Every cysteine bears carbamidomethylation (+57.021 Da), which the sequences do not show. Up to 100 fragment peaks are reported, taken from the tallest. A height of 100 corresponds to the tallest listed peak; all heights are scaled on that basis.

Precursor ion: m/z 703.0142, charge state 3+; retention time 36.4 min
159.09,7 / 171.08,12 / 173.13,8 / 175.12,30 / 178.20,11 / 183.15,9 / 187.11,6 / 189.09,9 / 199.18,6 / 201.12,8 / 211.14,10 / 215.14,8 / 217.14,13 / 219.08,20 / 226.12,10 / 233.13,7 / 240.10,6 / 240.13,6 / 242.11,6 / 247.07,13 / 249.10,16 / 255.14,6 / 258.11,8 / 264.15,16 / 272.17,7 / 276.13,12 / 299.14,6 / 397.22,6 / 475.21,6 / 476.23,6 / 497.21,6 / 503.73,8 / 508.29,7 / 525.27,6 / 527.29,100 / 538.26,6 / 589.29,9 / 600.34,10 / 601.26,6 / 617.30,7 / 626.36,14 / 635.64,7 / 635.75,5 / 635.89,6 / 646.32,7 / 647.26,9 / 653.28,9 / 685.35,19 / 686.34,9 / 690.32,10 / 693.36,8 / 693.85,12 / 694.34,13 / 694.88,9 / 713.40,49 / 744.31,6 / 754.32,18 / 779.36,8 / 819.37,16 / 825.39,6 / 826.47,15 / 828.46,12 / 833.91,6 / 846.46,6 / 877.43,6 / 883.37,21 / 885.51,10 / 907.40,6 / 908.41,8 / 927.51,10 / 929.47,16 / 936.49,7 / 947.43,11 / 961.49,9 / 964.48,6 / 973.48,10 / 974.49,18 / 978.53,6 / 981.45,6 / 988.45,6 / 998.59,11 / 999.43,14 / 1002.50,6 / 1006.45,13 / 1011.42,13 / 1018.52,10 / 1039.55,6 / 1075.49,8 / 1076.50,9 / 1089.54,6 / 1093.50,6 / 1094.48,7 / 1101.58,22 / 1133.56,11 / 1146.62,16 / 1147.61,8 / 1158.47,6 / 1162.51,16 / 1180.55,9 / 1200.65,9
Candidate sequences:
#1 TSASEGNPYVSSTLSVPASPR - high
Modified residues: none | Chemical formula: C89H143N25O34 | Calculated mass: 2106.0229 Da | Mass error: -1.0 ppm | Observed mass: 2106.021 Da | Stretches of unproven order: T1-S2, A3-N7, P17-S19
Ions assigned: b2-H2O (171.08) | y1 (175.12) | b2 (189.09) | b3-H2O (242.11) | y2-NH3 (255.14) | y5^2 (264.15) | y2 (272.17) | y5 (527.29) | y6 (626.36) | b7 (647.26) | y7 (713.40) | b8 (744.31) | y8 (826.47) | y9 (927.51) | b10-H2O (988.45) | b10 (1006.45) | y11 (1101.58) | b12-H2O (1162.51) | y12 (1200.65)

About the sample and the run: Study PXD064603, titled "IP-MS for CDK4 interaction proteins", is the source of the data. Organism of origin: Homo sapiens. Sample details: strain: HEK-293T; material: cells; genotype: Flag empty vector; treatment: anti-Flag immunoprecipitation; time: 48 h after transfection; extract: Flag M2-agarose pull-down, SDS-PAGE. Protease for the digest: trypsin. MS instrument: Orbitrap Fusion Lumos | fragmentation: HCD.